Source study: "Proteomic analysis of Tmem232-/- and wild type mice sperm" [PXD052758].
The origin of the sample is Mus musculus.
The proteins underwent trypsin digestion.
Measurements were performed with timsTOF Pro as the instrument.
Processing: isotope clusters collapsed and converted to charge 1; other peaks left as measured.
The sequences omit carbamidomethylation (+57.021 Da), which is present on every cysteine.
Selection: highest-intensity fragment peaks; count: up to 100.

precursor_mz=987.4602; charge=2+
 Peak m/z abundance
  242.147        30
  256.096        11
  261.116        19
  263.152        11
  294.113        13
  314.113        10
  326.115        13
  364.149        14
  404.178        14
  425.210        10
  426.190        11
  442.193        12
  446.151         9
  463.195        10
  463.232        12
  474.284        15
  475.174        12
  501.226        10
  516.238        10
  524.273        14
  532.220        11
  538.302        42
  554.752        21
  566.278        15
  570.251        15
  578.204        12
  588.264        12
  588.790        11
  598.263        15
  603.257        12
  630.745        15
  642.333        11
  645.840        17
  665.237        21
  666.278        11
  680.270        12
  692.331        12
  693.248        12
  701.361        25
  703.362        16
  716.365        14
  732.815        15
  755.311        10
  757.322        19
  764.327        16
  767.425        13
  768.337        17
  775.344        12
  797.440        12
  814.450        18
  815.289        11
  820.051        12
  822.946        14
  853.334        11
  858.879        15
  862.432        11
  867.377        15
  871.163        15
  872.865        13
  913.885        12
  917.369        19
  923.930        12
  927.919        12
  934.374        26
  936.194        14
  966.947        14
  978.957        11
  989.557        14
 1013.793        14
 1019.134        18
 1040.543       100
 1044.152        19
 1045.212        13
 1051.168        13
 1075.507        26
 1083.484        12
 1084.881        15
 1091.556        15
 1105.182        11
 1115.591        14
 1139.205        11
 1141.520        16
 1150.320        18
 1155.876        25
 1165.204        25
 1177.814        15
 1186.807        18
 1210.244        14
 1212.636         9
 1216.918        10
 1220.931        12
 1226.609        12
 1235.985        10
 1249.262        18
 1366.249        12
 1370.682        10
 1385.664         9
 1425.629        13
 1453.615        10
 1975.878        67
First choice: LQDSGSCWPELYLYSR (confident, 99%)
Calculated monoisotopic mass: 1972.8989 Da
Precursor error: +3.5 ppm
Share of listed intensity explained: 20%
Cleavages seen: 9 of 15
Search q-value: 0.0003
Protein's organism: Mus musculus
Residues the ladder does not order: L1-Q2, D3-G5, P9-E10, Y14-R16
Assigned peaks:
* 242.15 = b(2)
* 425.21 = y(3)
* 426.19 = b(4)-H2O
* 501.23 = b(5)
* 538.30 = y(4)
* 570.25 = b(6)-H2O
* 588.26 = b(6)
* 701.36 = y(5)
* 814.45 = y(6)
* 934.37 = b(8)
* 978.96 = p-NH3(2+)
* 1040.54 = y(8)
* 1226.61 = y(9)